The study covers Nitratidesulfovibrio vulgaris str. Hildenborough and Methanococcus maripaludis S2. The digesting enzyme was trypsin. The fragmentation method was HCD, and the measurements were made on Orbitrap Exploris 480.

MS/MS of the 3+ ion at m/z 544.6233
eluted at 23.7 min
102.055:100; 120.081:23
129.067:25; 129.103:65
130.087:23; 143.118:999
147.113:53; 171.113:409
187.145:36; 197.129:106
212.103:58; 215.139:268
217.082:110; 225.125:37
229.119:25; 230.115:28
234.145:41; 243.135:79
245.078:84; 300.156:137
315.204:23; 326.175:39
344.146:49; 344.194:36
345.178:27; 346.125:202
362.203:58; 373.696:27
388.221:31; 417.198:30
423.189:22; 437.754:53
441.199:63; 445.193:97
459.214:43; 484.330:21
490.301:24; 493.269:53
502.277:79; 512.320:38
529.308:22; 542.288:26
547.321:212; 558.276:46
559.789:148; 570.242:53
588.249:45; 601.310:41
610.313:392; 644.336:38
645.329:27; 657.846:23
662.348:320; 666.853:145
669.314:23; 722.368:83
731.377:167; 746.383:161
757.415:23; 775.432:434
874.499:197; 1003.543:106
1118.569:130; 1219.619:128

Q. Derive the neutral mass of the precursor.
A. It comes to 1630.848 Da, via (m/z − 1.00728) × 3.

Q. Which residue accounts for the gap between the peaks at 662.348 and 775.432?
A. Gap: 113.084 | Match: leucine or isoleucine (L/I) | Residue mass: 113.084

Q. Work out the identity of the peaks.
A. y1 +K at 147.11, y2 +S at 234.15, y3 +Q at 362.20, y4 +K at 490.30, y5 +G at 547.32, y6 +D at 662.35, y7 +I at 775.43, y7++ at 388.22, y8 +V at 874.50, y8++ at 437.75, y9 +E at 1003.54, y9++ at 502.28, y10 +D at 1118.57, y10++ at 559.79, y11 +T at 1219.62, y11++ at 610.31, y12++ +I at 666.85, y13++ +E at 731.38, b2 +GL at 171.11, b3 +E at 300.16, y1-H2O at 129.10, y1-NH3 at 130.09, y3-H2O at 344.19, y3-NH3 at 345.18, y5-H2O at 529.31, y6-H2O at 644.34, y7-H2O at 757.42, y9-H2O++ at 493.27, y11-H2O++ at 601.31, y12-H2O++ at 657.85, y13-H2O++ at 722.37, a2 at 143.12, internal IT-CO at 187.15, internal IT-H2O at 197.13, internal IT at 215.14, internal TD at 217.08, internal LE-H2O at 225.13, internal EV at 229.12, internal LE at 243.14, internal DE at 245.08, internal DEV at 344.15, internal TDE at 346.13, internal TDEV at 445.19, immonium E at 102.06

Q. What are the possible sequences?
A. GLEITDEVIDGKQSK
Confidence: very high

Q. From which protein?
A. Ornithine carbamoyltransferase (argF, Q6LZS1, Methanococcus maripaludis), residues 268 to 282.